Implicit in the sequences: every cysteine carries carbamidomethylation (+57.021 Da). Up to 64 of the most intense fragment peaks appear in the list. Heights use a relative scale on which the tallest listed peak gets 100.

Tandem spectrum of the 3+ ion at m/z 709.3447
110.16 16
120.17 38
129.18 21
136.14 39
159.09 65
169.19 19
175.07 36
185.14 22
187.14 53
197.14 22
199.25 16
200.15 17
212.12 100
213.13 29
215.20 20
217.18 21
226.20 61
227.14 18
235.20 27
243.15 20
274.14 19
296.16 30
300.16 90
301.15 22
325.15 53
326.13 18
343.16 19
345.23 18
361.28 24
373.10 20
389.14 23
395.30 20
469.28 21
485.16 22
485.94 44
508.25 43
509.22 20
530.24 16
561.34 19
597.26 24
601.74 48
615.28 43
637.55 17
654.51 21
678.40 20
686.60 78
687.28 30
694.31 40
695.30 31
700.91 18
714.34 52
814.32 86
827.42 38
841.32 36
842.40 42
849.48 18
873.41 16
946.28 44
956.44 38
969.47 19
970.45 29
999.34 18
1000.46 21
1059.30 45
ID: GEIMPNIPQM[Oxidation]SAFWYAVR [favoured, 75%]; else GEIM[Oxidation]PNIPQMSAFWYAVR [outside chance, 20%]
Positional isomers that this scan does not fully resolve.
Protein: Maltose/maltodextrin-binding periplasmic protein (malE, P0AEX9)
Organism: Escherichia coli
Measured neutral mass: 2125.012 Da
Peak identities, taking the likeliest candidate: 300.16 (b3), 686.60 (y11²⁺), 159.09 (Imm-W), 187.14 (b2), 508.25 (y4), 694.31 (y5), 136.14 (Imm-Y), 120.17 (Imm-F), 175.07 (y1), 841.32 (y6), 970.45 (y16²⁺), 274.14 (y2), 345.23 (y3), 999.34 (y8)

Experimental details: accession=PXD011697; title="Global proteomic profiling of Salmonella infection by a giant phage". The sample was sourced from Salmonella phage SPN3US. Sample conditions: material: cells; medium: M9CA medium with glucose. The proteins were cleaved with trypsin. Data acquired on Orbitrap Fusion Lumos. Fragment masses are of low resolution, good to about 0.5 m/z.